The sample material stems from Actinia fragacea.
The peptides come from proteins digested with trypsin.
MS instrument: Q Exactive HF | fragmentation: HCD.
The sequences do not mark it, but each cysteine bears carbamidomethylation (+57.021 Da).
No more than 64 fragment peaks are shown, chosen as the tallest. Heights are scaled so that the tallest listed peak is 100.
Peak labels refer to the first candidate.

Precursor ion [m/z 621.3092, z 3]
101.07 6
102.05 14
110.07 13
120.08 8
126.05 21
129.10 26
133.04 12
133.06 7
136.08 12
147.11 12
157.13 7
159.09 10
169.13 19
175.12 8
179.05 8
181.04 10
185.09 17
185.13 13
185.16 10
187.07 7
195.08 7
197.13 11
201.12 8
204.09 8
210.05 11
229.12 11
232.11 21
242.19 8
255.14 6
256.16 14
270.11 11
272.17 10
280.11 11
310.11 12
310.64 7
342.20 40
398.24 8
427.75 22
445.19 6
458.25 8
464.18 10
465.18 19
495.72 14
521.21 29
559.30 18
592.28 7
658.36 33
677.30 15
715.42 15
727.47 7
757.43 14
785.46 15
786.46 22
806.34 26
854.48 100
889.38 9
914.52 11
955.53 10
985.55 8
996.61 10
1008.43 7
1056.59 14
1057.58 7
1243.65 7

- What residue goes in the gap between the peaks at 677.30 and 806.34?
  They sit 129.04 apart, and that matches glutamate (E) (residue mass 129.04).

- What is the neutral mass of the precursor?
  It is 1860.906 Da, since (m/z − 1.00728) × 3 gives that value.

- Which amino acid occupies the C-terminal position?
  R, arginine.

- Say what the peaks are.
  854.48 is y7, 658.36 is y5, 521.21 is b5, 806.34 is b8, 427.75 is y7++, 169.13 is int PV-CO, 559.30 is y4, 677.30 is b7, 495.72 is b10-H2O++, 757.43 is y6, 102.05 is imm(E), 110.07 is imm(H), 310.11 is b3, 197.13 is int PV, 270.11 is int GDP, 159.09 is imm(W), 955.53 is y8, 272.17 is y2, 889.38 is b9-H2O, 458.25 is y3, 201.12 is int VT, 204.09 is b4++, 175.12 is y1, 310.64 is b6++, 187.07 is int GE, 1008.43 is b10, 255.14 is y2-NH3, 445.19 is b9-H2O++

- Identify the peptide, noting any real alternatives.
  HGDPNVGETTPVVTWPR - near certain

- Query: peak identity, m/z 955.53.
  m/z 955.53 is labelled y8, which refers to the last 8 residues (TPVVTWPR), charge 1+.